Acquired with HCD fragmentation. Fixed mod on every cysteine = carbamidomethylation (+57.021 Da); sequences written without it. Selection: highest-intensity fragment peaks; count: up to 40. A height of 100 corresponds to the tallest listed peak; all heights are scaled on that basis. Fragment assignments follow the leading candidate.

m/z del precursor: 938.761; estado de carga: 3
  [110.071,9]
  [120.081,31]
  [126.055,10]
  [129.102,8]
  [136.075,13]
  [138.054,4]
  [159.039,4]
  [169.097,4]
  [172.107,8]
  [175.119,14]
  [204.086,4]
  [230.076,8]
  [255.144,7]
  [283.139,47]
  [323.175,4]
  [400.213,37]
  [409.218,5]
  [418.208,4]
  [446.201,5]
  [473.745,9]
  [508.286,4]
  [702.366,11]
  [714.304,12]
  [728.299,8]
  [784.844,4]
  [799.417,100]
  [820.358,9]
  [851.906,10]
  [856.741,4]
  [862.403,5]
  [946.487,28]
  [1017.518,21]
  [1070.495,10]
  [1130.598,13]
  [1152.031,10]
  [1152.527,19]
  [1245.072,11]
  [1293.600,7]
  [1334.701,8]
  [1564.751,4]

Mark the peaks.
175.119	y1 +R
409.218	y3 +FS
508.286	y4 +V
323.175	y5^2 +H
702.366	y6 +G
799.417	y7 +P
400.213	y7^2
946.487	y8 +F
473.745	y8^2
1017.518	y9 +A
1130.598	y10 +L
1334.701	y12 +GF
1564.751	y14 +DD
1070.495	y19^2
1152.031	y20^2 +Y
862.403	y23^3 +PGQ
159.039	b1 +(carb)-D
230.076	b2 +A
169.097	internal-AP
283.139	internal-PGQ
446.201	internal-PGQY
110.071	Imm-H
120.081	Imm-F
136.075	Imm-Y
1152.527	y20^2 M+1

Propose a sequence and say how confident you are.
(carb)-DAPGQYGAYFHDDGFLAFPGHVFSR, probability 0.99